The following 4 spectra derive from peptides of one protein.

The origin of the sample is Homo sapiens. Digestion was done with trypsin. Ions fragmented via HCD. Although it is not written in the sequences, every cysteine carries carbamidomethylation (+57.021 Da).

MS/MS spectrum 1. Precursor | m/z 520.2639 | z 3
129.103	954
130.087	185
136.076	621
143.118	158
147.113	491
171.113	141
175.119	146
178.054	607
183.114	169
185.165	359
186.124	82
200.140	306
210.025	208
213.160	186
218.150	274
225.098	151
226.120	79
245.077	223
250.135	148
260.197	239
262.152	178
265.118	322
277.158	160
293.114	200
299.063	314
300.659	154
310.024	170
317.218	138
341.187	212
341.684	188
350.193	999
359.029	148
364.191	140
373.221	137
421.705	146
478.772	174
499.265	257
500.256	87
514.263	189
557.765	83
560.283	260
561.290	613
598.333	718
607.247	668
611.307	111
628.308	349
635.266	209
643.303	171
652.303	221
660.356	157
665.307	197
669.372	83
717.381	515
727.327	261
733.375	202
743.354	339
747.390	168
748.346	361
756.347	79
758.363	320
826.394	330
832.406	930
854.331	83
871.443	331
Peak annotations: [(147.113, "y1"), (218.150, "y2"), (317.218, "y3"), (561.290, "y5"), (660.356, "y6"), (717.381, "y7"), (832.406, "y8"), (499.265, "b4"), (250.135, "b4^2"), (628.308, "b5"), (364.191, "b6^2"), (421.705, "b7^2"), (129.103, "y1-H2O"), (130.087, "y1-NH3"), (200.140, "y2-H2O"), (350.193, "y7-H2O^2"), (514.263, "precursor-H2O^3")]
Best match: (+42.01)-RKGDEVDGVDEVAK
Posterior probability: 99%
Other candidates: none

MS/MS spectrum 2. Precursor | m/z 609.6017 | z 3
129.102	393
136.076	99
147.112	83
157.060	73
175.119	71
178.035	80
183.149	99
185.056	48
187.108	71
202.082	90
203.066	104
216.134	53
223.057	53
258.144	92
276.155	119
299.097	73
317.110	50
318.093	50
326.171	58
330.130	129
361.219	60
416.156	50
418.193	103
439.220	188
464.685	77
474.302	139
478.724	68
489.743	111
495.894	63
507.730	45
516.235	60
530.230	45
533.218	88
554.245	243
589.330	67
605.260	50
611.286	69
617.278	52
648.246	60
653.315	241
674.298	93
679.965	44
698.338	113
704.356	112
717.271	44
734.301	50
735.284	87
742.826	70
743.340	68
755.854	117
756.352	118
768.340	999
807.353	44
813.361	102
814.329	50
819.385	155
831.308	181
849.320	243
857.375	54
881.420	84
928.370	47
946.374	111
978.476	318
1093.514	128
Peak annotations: [(147.112, "y1"), (276.155, "y2"), (439.220, "y3"), (554.245, "y4"), (653.315, "y5"), (768.340, "y6"), (881.420, "y7"), (978.476, "y8"), (489.743, "y8^2"), (1093.514, "y9"), (698.338, "y12^2"), (755.854, "y13^2"), (813.361, "y14^2"), (202.082, "b3"), (317.110, "b4"), (734.301, "b8"), (849.320, "b9"), (946.374, "b10"), (530.230, "b11^2"), (129.102, "y1-H2O"), (258.144, "y2-H2O"), (299.097, "b4-H2O"), (717.271, "b8-NH3"), (831.308, "b9-H2O"), (416.156, "b9-H2O^2"), (928.370, "b10-H2O"), (464.685, "b10-H2O^2"), (185.056, "int(SD-H2O)"), (203.066, "int(SD)"), (216.134, "int(SK)"), (318.093, "int(SDD)"), (326.171, "int(DPI)"), (330.130, "int(DVN(+0.98))"), (418.193, "int(DSSK)"), (136.076, "Y immonium"), (756.352, "y13^2 M+1")]
Best match: GGSDDSSKDPIDVN(+0.98)YEK
Posterior probability: 99%
Other candidates: none

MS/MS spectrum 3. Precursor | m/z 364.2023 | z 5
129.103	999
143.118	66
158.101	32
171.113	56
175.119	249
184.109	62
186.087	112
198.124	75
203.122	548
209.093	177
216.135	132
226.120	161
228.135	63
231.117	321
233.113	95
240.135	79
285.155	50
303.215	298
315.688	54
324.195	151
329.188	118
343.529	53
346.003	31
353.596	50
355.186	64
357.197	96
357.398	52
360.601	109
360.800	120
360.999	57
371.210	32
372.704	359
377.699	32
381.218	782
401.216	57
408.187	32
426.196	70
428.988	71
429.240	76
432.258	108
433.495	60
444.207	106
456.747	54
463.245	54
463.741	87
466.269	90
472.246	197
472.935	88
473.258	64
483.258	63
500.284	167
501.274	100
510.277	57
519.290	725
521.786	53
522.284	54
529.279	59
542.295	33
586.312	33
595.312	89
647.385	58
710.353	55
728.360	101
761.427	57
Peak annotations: [(175.119, "y1"), (303.215, "y2"), (432.258, "y3"), (519.290, "y4"), (647.385, "y5"), (324.195, "y5^2"), (761.427, "y6"), (381.218, "y6^2"), (466.269, "y8^2"), (595.312, "y10^2"), (472.935, "y12^3"), (216.135, "b2"), (401.216, "b4"), (500.284, "b5"), (472.246, "b9^2"), (501.274, "y4-H2O"), (372.704, "y6-NH3^2"), (521.786, "y9-H2O^2"), (522.284, "y9-NH3^2"), (586.312, "y10-H2O^2"), (198.124, "b2-H2O"), (483.258, "b5-NH3"), (463.245, "b9-H2O^2"), (360.601, "precursor-H2O^5"), (360.800, "precursor-NH3^5"), (143.118, "int(GI-CO)"), (171.113, "int(GI)"), (186.087, "int(GQ)"), (228.135, "int(QV)"), (285.155, "int(GQV)"), (444.207, "int(KEEG)"), (360.999, "precursor-NH3^5 M+1")]
Best match: SKGQVKEEGINKSEKR
Posterior probability: 90%
Other candidates: none

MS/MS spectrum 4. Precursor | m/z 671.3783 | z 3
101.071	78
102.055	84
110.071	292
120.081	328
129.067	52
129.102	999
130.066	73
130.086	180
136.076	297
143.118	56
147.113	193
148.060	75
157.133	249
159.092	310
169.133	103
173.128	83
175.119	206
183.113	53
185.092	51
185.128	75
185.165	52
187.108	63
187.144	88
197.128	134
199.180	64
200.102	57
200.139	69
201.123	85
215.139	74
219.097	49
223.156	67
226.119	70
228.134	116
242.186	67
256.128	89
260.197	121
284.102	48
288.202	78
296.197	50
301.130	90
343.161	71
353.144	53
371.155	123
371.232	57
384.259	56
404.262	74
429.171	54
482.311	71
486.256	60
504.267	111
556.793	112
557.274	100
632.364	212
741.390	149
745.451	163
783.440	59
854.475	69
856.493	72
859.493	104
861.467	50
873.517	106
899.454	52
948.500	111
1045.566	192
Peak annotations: [(147.113, "y1"), (260.197, "y2"), (504.267, "y4"), (632.364, "y5"), (745.451, "y6"), (859.493, "y7"), (1045.566, "y8"), (185.128, "b2"), (384.259, "b4"), (741.390, "b7"), (854.475, "b8"), (129.102, "y1-H2O"), (130.086, "y1-NH3"), (242.186, "y2-H2O"), (371.232, "y3-H2O"), (486.256, "y4-H2O"), (296.197, "b3-NH3"), (157.133, "a2"), (343.161, "int(NDL)"), (429.171, "int(AQND)"), (101.071, "Q immonium"), (102.055, "E immonium"), (159.092, "W immonium")]
Best match: ALKAQNDLIWNIKDELK
Posterior probability: 99%
Other candidates: none

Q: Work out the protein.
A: Poly [ADP-ribose] polymerase 1 (PARP1, P09874).

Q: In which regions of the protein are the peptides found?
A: RKGDEVDGVDEVAK (208-221), ALKAQNDLIWNIKDELK (237-253), SKGQVKEEGINKSEKR (507-522), GGSDDSSKDPIDVNYEK (780-796).

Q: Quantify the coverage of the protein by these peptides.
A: 64 of 1014 residues covered (6%).